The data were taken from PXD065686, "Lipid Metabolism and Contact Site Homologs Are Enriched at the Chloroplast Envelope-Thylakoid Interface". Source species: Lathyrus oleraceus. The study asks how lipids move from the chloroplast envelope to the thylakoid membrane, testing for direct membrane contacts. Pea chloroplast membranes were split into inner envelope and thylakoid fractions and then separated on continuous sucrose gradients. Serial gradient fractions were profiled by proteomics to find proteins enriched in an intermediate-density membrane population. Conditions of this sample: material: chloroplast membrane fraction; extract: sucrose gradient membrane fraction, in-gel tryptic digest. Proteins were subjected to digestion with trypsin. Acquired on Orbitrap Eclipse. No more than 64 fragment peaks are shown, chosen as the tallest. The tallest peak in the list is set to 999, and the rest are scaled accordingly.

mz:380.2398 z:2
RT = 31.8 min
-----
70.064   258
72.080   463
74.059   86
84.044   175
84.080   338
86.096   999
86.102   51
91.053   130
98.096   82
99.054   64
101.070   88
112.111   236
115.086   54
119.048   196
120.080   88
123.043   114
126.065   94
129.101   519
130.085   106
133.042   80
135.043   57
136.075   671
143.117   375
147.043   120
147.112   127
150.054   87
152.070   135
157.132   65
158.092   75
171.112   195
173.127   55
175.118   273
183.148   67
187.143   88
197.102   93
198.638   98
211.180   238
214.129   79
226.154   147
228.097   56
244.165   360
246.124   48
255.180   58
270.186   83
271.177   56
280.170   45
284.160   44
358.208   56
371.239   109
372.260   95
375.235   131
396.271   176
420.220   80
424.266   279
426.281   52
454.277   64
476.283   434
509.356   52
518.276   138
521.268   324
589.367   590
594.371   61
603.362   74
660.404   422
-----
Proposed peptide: VALTSIR
ID confidence: confident, 98%
Modified residues: none
Chemical formula: C33H62N10O10
Precursor error: +0.0 ppm
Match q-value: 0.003
From protein: Uncharacterized protein (KIW84_011416, A0A9D5GUX1)
Location: 274-280
Order not shown by the fragments: S5-I6
Annotated peaks: 72.080 [immonium V], 74.059 [immonium T], 86.096 [immonium L/I], 143.117 [a2], 158.092 [y1-NH3], 171.112 [b2], 175.118 [y1], 271.177 [y2-NH3], 358.208 [y3-NH3], 371.239 [precursor-H2O^2], 375.235 [y3], 476.283 [y4], 589.367 [y5], 660.404 [y6]